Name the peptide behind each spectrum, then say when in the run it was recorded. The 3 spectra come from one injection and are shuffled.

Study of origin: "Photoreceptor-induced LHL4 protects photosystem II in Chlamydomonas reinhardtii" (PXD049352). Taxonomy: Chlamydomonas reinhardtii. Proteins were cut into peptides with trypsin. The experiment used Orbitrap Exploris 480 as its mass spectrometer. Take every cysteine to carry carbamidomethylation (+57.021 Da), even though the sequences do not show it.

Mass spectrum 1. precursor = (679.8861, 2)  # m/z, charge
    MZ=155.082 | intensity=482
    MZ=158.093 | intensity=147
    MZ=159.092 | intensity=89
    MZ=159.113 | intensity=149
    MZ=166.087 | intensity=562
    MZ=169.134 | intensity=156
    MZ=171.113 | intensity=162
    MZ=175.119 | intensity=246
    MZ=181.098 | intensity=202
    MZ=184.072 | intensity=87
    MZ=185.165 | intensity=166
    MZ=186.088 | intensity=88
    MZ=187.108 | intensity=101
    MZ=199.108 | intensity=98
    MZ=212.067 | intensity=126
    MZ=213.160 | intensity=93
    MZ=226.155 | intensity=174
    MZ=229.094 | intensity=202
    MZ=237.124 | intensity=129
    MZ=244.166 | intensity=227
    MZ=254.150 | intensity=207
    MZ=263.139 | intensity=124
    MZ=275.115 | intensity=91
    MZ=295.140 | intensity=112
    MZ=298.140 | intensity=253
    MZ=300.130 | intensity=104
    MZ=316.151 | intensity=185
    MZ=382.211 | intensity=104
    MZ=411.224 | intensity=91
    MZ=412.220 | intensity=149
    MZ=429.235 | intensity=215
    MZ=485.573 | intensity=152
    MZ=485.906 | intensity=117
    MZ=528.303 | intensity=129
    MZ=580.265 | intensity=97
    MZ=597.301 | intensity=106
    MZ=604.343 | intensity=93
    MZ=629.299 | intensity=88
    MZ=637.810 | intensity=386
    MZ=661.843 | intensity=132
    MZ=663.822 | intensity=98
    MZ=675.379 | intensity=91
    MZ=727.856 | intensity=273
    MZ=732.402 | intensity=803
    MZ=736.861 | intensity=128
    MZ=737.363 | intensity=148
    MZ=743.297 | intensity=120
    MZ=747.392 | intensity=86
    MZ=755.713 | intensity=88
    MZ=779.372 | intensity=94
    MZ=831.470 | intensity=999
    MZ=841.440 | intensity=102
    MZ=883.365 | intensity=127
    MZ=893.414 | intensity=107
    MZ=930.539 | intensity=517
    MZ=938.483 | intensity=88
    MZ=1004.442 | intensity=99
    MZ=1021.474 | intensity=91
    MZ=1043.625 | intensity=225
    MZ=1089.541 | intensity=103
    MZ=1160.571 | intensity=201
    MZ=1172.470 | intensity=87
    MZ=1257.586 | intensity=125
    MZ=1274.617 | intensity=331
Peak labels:
158.093 → y1-NH3
175.119 → y1
298.140 → b3-H2O
316.151 → b3
411.224 → b4-H2O
429.235 → b4
528.303 → b5
604.343 → y6
675.379 → y7
732.402 → y8
831.470 → y9
930.539 → y10
1043.625 → y11
Call: N[+0.9840]SILVVGATGTLGR
Conf.: very likely
Next best: none in contention
Recorded at 78.3 min

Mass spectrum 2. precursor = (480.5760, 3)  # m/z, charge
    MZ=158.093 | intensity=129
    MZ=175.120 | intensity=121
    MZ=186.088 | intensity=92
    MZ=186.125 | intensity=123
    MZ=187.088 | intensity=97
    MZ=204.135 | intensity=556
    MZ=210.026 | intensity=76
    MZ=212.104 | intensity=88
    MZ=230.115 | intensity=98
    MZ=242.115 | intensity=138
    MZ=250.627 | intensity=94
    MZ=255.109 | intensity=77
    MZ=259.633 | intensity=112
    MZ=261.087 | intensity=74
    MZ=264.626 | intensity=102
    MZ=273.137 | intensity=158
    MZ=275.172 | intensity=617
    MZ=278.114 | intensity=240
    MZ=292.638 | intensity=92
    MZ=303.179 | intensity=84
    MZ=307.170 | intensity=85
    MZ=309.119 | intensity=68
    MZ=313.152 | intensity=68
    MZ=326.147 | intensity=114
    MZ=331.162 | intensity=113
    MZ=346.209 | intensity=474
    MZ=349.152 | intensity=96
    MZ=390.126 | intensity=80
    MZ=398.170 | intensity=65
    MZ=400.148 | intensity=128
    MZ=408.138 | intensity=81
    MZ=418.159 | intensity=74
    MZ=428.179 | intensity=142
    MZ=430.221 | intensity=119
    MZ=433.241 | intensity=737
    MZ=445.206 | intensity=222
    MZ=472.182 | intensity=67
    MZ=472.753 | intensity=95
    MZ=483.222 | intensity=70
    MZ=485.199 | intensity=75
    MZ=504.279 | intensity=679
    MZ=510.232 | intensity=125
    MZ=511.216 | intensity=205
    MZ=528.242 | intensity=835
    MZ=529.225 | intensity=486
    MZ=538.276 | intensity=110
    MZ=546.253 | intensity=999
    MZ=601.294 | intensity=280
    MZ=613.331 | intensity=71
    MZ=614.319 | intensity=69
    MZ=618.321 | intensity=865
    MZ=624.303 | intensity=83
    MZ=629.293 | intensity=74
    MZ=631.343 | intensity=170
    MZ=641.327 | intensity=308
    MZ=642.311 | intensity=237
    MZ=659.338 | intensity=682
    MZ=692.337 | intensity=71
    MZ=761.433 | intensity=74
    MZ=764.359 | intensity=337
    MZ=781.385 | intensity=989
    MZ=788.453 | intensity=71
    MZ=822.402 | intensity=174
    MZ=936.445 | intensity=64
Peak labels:
158.093 → int(NA-CO)
186.088 → int(NA)
186.125 → y2-H2O
204.135 → y2
212.104 → int(ASA-H2O)
230.115 → int(ASA)
264.626 → b5-H2O^2+
275.172 → y3
278.114 → int(YN)
313.152 → b3-H2O
331.162 → b3
346.209 → y4
349.152 → int(YNA)
418.159 → int(SN[+0.9840]NT)
428.179 → b4-NH3
433.241 → y5
445.206 → b4
504.279 → y6
528.242 → b5-H2O
529.225 → b5-NH3
546.253 → b5
601.294 → y7-NH3
618.321 → y7
631.343 → a6
641.327 → b6-H2O
642.311 → b6-NH3
659.338 → b6
764.359 → y8-NH3
781.385 → y8
822.402 → b7
936.445 → b8
Call: KSN[+0.9840]NTIYNASAAGK
Conf.: very likely
Next best: KSNN[+0.9840]TIYNASAAGK (long shot)
The site of the modification is ambiguous.
Recorded at 23.6 min

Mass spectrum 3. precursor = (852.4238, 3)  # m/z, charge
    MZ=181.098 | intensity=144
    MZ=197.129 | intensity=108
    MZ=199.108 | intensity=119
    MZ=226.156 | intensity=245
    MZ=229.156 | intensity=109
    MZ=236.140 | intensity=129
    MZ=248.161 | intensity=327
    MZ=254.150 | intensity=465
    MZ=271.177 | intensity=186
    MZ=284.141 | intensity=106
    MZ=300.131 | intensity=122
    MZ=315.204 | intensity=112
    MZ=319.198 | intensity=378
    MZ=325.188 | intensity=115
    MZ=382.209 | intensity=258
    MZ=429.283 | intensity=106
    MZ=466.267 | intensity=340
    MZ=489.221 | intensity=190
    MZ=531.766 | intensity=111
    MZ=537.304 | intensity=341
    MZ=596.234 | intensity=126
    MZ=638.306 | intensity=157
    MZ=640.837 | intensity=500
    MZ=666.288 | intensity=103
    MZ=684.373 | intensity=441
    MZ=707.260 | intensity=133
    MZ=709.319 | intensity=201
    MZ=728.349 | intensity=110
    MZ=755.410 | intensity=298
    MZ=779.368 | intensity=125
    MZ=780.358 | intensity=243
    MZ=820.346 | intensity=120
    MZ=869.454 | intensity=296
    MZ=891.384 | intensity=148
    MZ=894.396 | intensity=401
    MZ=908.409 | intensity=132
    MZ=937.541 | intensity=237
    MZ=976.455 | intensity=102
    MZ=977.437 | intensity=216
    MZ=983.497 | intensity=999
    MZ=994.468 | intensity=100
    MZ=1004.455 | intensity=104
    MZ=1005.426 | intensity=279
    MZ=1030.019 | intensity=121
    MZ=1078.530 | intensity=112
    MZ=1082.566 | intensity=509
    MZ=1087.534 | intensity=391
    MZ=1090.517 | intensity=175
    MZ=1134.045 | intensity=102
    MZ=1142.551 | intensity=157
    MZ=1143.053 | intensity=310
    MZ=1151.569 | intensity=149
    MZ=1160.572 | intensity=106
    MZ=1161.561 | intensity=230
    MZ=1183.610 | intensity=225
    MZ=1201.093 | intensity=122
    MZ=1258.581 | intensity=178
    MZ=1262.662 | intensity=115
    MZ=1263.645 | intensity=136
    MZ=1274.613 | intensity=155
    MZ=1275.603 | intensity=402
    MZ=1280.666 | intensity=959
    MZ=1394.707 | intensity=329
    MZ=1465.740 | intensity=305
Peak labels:
181.098 → int(PT-H2O)
197.129 → int(PV)
199.108 → int(PT)
226.156 → a3
236.140 → b3-H2O
248.161 → y2
254.150 → b3
300.131 → int(NNA)
319.198 → y3
325.188 → int(PVQ)
382.209 → b4
466.267 → y4
489.221 → b9^2+
537.304 → y5
638.306 → b12^2+
640.837 → y12^2+
684.373 → y6
728.349 → b14-H2O^2+
755.410 → y7
869.454 → y8
977.437 → b9
983.497 → y9
1030.019 → y19^2+
1078.530 → y20-H2O^2+
1082.566 → y10
1087.534 → y20^2+
1090.517 → b10
1142.551 → y21-H2O^2+
1143.053 → y21-NH3^2+
1151.569 → y21^2+
1161.561 → b11
1183.610 → y11
1201.093 → y22^2+
1258.581 → b12-NH3
1262.662 → y12-H2O
1263.645 → y12-NH3
1275.603 → b12
1280.666 → y12
1394.707 → y13
1465.740 → y14
Call: GPVQN[+0.9840]LDDHLANPTVNNAFAFATK
Conf.: near certain
Next best: none in contention
Recorded at 85.4 min